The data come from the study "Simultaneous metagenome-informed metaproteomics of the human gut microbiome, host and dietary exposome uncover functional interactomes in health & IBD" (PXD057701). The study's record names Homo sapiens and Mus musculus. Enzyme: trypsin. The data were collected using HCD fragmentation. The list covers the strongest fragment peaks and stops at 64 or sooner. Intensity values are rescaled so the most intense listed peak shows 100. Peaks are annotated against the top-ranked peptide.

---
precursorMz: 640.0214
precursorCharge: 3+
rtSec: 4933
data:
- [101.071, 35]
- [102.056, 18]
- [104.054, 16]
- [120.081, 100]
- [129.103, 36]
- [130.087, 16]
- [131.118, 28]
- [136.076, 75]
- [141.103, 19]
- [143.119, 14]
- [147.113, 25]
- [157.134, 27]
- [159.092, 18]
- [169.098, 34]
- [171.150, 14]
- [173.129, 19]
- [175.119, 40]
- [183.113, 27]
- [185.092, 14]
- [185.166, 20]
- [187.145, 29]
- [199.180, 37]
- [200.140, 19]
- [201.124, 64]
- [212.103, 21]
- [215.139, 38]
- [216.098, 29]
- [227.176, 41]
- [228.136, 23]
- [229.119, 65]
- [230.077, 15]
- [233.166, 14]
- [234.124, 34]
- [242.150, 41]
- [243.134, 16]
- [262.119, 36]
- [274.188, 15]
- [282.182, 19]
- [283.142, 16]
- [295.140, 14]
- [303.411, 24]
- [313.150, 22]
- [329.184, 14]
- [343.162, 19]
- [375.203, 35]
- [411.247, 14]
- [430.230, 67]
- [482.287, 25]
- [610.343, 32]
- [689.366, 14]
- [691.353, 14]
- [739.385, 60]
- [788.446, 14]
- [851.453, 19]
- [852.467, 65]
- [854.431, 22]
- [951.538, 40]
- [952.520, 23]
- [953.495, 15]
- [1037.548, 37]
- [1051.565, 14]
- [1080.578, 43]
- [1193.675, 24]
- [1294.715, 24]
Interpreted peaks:
y1+ +R	175.119
y2+ +V	274.188
y3+ +H	411.247
y4+ +A	482.287
y5+ +Q	610.343
y6+ +E	739.385
y7+ +L	852.467
y8+ +V	951.538
y9+ +E	1080.578
y10+ +L	1193.675
y11+ +T	1294.715
y14++ +PAL	788.446
b2+ +LD	229.119
b3+ +N	343.162
a2+	201.124
int(PAL)	282.182
int(NPA)	283.142
Q immonium	101.071
E immonium	102.056
Peptide matches:
- LDNPALTLEVLEQAHVR - 99%
Mods: none; Explained intensity: 34%; Backbone bonds with an ion: 13 of 16; Protein: Protein-glutamine gamma-glutamyltransferase E (Tgm3, Q08189); Residues: 592-608; Species: Mus musculus; Neutral mass: 1917.042 Da; Termini: one end was not made by the enzyme; Stretches of unproven order: L1-D2, P4-L6